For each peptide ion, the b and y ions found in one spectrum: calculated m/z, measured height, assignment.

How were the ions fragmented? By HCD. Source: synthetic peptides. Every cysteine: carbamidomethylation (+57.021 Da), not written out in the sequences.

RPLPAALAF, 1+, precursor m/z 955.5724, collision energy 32
m/z 790.49 (79) = b8
m/z 719.46 (47) = b7
m/z 589.33 (100) = y6
m/z 535.34 (48) = b5
m/z 254.16 (46) = b2

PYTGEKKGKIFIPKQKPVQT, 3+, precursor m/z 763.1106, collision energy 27
m/z 1362.78 (12) = b12
m/z 1185.70 (6) = y10
m/z 1095.64 (8) = y19²⁺
m/z 1038.63 (4) = y9
m/z 1020.60 (20) = b18²⁺
m/z 1014.10 (30) = y18²⁺
m/z 989.54 (5) = b9
m/z 963.58 (7) = y17²⁺
m/z 925.55 (69) = y8
m/z 922.54 (10) = b16²⁺
m/z 870.55 (8) = y15²⁺
m/z 858.50 (8) = b15²⁺
m/z 806.50 (21) = y14²⁺
m/z 804.43 (5) = b7
m/z 794.47 (4) = b14²⁺
m/z 742.45 (11) = y13²⁺
m/z 730.42 (4) = b13²⁺
m/z 700.40 (5) = y6
m/z 681.89 (100) = b12²⁺
m/z 625.35 (20) = b11²⁺
m/z 593.35 (4) = y10²⁺
m/z 572.34 (6) = y5
m/z 551.82 (15) = b10²⁺
m/z 548.24 (3) = b5
m/z 495.27 (6) = b9²⁺
m/z 463.28 (30) = y8²⁺
m/z 444.25 (14) = y4
m/z 362.17 (8) = b3
m/z 261.12 (19) = b2
m/z 248.12 (12) = y2
m/z 120.07 (2) = y1

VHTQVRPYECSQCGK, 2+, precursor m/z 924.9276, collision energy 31
m/z 1612.72 (53) = y13
m/z 1485.69 (61) = b12
m/z 1284.55 (49) = y10
m/z 1128.44 (35) = y9
m/z 1110.57 (41) = b9
m/z 875.39 (79) = y14²⁺
m/z 851.87 (49) = b14²⁺
m/z 823.36 (58) = b13²⁺
m/z 806.86 (90) = y13²⁺
m/z 743.35 (42) = b12²⁺
m/z 721.41 (47) = b6
m/z 364.16 (97) = y3
m/z 338.18 (28) = b3
m/z 237.13 (100) = b2
m/z 204.13 (43) = y2

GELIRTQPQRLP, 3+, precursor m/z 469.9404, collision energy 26
m/z 798.45 (5) = b7
m/z 611.37 (100) = y10²⁺
m/z 610.37 (26) = y5
m/z 590.33 (3) = b10²⁺
m/z 554.83 (45) = y9²⁺
m/z 498.29 (16) = y8²⁺
m/z 305.69 (11) = y5²⁺
m/z 300.16 (5) = b3
m/z 229.15 (4) = y2
m/z 187.07 (18) = b2
m/z 116.07 (3) = y1

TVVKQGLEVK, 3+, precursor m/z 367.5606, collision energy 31
m/z 900.55 (4) = y8
m/z 801.48 (53) = y7
m/z 726.45 (2) = b7
m/z 673.39 (100) = y6
m/z 613.37 (3) = b6
m/z 545.33 (76) = y5
m/z 500.31 (7) = y9²⁺
m/z 488.31 (10) = y4
m/z 450.78 (33) = y8²⁺
m/z 428.29 (2) = b4
m/z 401.25 (81) = y7²⁺
m/z 375.22 (24) = y3
m/z 300.19 (5) = b3
m/z 273.17 (5) = y5²⁺
m/z 246.18 (99) = y2
m/z 244.66 (1) = y4²⁺
m/z 201.12 (55) = b2
m/z 147.11 (83) = y1

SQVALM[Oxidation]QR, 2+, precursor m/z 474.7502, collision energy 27
m/z 733.40 (91) = y6
m/z 646.32 (1) = b6
m/z 634.33 (81) = y5
m/z 563.30 (28) = y4
m/z 499.29 (5) = b5
m/z 450.21 (15) = y3
m/z 431.23 (1) = y7²⁺
m/z 386.20 (7) = b4
m/z 367.20 (6) = y6²⁺
m/z 317.67 (2) = y5²⁺
m/z 315.17 (22) = b3
m/z 303.18 (4) = y2
m/z 282.15 (2) = y4²⁺
m/z 216.10 (100) = b2
m/z 175.12 (2) = y1

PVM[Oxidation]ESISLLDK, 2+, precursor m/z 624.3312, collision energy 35
m/z 1150.60 (12) = y10
m/z 1051.53 (40) = y9
m/z 904.50 (37) = y8
m/z 775.46 (28) = y7
m/z 760.35 (8) = b7
m/z 688.42 (17) = y6
m/z 673.32 (6) = b6
m/z 575.80 (8) = y10²⁺
m/z 575.34 (46) = y5
m/z 560.24 (15) = b5
m/z 526.27 (17) = y9²⁺
m/z 488.31 (20) = y4
m/z 473.21 (20) = b4
m/z 375.22 (41) = y3
m/z 344.16 (42) = b3
m/z 262.14 (73) = y2
m/z 197.13 (100) = b2
m/z 147.11 (74) = y1

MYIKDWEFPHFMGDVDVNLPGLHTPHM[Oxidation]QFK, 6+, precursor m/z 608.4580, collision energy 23
m/z 1113.51 (4) = b8
m/z 1113.00 (2) = b18²⁺
m/z 1055.97 (6) = b17²⁺
m/z 1006.44 (20) = b16²⁺
m/z 966.44 (2) = b7
m/z 948.93 (4) = b15²⁺
m/z 904.43 (1) = y7
m/z 899.39 (7) = b14²⁺
m/z 813.37 (1) = b12²⁺
m/z 803.39 (2) = y6
m/z 768.39 (5) = y13²⁺
m/z 711.37 (5) = y12²⁺
m/z 674.34 (1) = y18³⁺
m/z 674.31 (1) = b10²⁺
m/z 671.30 (13) = b16³⁺
m/z 655.33 (75) = y17³⁺
m/z 654.83 (100) = y11²⁺
m/z 651.32 (1) = b5
m/z 606.30 (10) = y10²⁺
m/z 605.78 (6) = b9²⁺
m/z 599.93 (2) = b14³⁺
m/z 583.96 (1) = y15³⁺
m/z 577.79 (1) = y9²⁺
m/z 569.28 (1) = y4
m/z 557.26 (1) = b8²⁺
m/z 545.62 (1) = y14³⁺
m/z 521.25 (2) = y8²⁺
m/z 512.60 (1) = y13³⁺
m/z 498.90 (1) = b11³⁺
m/z 483.72 (1) = b7²⁺
m/z 474.58 (1) = y12³⁺
m/z 436.89 (28) = y11³⁺
m/z 422.24 (1) = y3
m/z 419.20 (1) = b6²⁺
m/z 408.20 (1) = b3
m/z 402.20 (1) = y6²⁺
m/z 295.11 (3) = b2
m/z 294.18 (1) = y2
m/z 147.11 (1) = y1